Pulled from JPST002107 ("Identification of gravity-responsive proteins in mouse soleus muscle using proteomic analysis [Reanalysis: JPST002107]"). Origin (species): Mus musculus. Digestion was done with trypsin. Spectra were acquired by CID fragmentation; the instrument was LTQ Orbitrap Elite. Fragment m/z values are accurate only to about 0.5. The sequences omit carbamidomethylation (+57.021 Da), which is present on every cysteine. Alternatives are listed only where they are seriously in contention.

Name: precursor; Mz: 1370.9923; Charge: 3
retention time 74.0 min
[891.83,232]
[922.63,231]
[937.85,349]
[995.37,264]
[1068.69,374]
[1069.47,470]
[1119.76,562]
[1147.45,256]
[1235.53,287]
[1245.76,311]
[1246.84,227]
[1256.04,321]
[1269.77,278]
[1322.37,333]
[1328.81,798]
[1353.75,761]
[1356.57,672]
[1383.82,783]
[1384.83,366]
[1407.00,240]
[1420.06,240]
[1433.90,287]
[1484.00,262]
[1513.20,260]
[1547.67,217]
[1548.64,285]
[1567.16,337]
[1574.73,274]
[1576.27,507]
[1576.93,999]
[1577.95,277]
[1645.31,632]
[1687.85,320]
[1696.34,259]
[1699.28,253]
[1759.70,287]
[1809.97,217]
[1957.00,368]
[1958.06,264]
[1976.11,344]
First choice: AFQFVETHGEVCPAN[Deamidated]WTPESPTIKPSPTASKEYFEK 40%
Annotation: y(19)^2 at 1068.69 | b(22)-18^2 or b(22)-17^2 at 1235.53 | b(11) at 1245.76 | b(11)+i at 1246.84 | y(33)^3 at 1256.04 | y(22)^2 or y(11)-17 at 1269.77 | b(35)^3 at 1322.37 | y(24)^2 at 1353.75 | y(12) at 1383.82 | y(12)+i at 1384.83 | y(25)^2 at 1433.90 | y(27)^2 or b(28)-17^2 at 1547.67 | y(28)^2 at 1576.27 | b(31)^2 at 1699.28 | b(17) at 1976.11